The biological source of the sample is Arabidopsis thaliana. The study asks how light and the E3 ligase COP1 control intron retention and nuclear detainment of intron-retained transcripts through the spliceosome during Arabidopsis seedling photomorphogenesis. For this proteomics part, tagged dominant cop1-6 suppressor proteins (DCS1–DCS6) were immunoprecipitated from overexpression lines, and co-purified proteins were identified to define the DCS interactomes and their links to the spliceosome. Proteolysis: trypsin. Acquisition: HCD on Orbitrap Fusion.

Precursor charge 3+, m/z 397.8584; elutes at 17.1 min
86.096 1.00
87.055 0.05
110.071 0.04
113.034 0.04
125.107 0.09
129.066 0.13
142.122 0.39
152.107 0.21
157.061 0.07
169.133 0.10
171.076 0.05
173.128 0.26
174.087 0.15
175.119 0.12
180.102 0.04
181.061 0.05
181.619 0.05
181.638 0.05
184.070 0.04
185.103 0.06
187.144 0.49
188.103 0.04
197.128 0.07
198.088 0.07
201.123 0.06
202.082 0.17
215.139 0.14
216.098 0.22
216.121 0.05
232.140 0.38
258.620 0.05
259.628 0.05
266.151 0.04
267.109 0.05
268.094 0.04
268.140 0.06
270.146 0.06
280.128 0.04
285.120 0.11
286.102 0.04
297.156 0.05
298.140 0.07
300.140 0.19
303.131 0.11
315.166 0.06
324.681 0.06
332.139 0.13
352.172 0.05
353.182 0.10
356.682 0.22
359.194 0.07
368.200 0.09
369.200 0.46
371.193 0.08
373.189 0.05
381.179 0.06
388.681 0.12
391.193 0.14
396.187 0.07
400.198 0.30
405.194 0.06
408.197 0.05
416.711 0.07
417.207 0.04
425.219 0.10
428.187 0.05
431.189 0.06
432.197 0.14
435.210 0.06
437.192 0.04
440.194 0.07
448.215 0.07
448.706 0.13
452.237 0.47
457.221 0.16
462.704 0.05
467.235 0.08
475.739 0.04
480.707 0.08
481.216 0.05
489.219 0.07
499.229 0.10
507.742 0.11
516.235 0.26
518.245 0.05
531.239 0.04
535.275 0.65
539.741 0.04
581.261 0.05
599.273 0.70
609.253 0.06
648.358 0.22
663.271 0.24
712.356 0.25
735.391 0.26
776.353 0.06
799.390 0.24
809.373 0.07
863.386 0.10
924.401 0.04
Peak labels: 175.119 is y1, 232.140 is y2, 369.200 is y3, 185.103 is y3^2, 516.235 is y4, 258.620 is y4^2, 663.271 is y5, 332.139 is y5^2, 776.353 is y6, 388.681 is y6^2, 863.386 is y7, 432.197 is y7^2, 489.219 is y8^2, 539.741 is y9^2, 215.139 is b2, 352.172 is y3-NH3, 452.237 is y4-CH4SO, 599.273 is y5-CH4SO, 300.140 is y5-CH4SO^2, 712.356 is y6-CH4SO, 356.682 is y6-CH4SO^2, 799.390 is y7-CH4SO, 400.198 is y7-CH4SO^2, 457.221 is y8-CH4SO^2, 480.707 is y8-NH3^2, 507.742 is y9-CH4SO^2, 197.128 is b2-H2O, 187.144 is a2, 285.120 is TNS-H2O internal, 297.156 is NSL-H2O internal, 303.131 is TNS internal, 315.166 is NSL internal, 86.096 is imm(L/I), 87.055 is imm(N), 110.071 is imm(H)
Proposed peptide: LTNSLM[+15.9949]M[+15.9949]HGR [99%]
PTMs: oxidation on M6 and oxidation on M7; Calculated mass: 1190.5536 Da; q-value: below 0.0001; Observed mass: 1190.553 Da; Order taken from the database: none